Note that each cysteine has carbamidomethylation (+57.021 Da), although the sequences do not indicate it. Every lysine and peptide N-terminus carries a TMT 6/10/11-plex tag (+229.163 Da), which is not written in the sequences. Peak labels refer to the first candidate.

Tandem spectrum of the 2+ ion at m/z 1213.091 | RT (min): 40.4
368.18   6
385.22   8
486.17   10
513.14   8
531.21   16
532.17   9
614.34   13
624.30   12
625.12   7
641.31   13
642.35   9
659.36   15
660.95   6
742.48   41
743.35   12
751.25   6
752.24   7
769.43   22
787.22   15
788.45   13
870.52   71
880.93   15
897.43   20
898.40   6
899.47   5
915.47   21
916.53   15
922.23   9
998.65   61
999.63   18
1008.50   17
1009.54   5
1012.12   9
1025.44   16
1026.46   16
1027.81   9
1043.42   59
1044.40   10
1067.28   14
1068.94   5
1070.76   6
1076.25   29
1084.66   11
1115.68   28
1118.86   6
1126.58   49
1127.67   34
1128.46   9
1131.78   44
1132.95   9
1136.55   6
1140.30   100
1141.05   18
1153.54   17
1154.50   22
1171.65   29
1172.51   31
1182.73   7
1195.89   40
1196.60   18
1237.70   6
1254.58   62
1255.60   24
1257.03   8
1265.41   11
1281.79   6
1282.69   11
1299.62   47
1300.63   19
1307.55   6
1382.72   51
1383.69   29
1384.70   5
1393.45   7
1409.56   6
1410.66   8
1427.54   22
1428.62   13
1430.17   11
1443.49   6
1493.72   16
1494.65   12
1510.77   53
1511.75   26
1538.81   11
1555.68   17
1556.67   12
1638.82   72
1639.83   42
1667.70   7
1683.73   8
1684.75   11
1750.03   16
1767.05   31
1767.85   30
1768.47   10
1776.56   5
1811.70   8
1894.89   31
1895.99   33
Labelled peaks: {"y4": 531.21, "y5 +Q": 659.36, "y6 +Q": 787.22, "y7 +Q": 915.47, "y8 +Q": 1043.42, "y9 +Q": 1171.65, "y10 +Q": 1299.62, "y11 +Q": 1427.54, "y12 +Q": 1555.68, "y13 +Q": 1683.73, "y14 +Q": 1811.70, "b2 +QQ": 486.17, "b3 +Q": 614.34, "b4 +Q": 742.48, "b5 +Q": 870.52, "b6 +Q": 998.65, "b7 +Q": 1126.58, "b8 +Q": 1254.58, "b9 +Q": 1382.72, "b10 +Q": 1510.77, "b11 +Q": 1638.82, "b12 +Q": 1767.05, "b13 +Q": 1894.89, "y3-18": 385.22, "y5-18": 641.31, "y6-18": 769.43, "y7-18": 897.43, "y8-17": 1026.46, "y9-17": 1154.50, "y10-17": 1282.69, "y11-18": 1409.56, "y11-17": 1410.66, "y12-17": 1538.81, "b8-17": 1237.70, "b10-17": 1493.72, "b4 13C": 743.35, "y7 13C": 916.53, "b6 13C": 999.63, "y8 13C": 1044.40, "b7 13C": 1127.67, "b8 13C": 1255.60, "y10 13C": 1300.63, "b9 13C": 1383.69, "y11 13C": 1428.62, "b10-17 13C": 1494.65, "b10 13C": 1511.75, "y12 13C": 1556.67, "b11 13C": 1639.83, "b13 13C": 1895.99}
Assignment: QQQQQQQQQQQQQQQQQ - 0.99
PTMs: only the fixed ones
Chemical formula: C93[13C]4H158N35[15N]O37
Monoisotopic mass: 2424.1693 Da
Intensity explained: 64%
Neutral mass: 2424.167 Da

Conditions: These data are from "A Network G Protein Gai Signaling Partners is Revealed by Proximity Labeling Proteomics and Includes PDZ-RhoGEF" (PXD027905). The analysed material came from Homo sapiens. The study used BioID2 proximity labeling in intact cells to find proteins that selectively interact with the GTP-bound (active) form of Gαi1. Biotinylated proteins from cells expressing BioID2-tagged Gαi1 constructs, including a constitutively active mutant, were compared by TMT 10-plex quantitative proteomics. All conditions are multiplexed in one pooled, fractionated sample. Proteolytic enzyme: trypsin. The instrument in this experiment was Orbitrap Fusion; ions were fragmented by CID. Fragment tolerance: 0.5 m/z.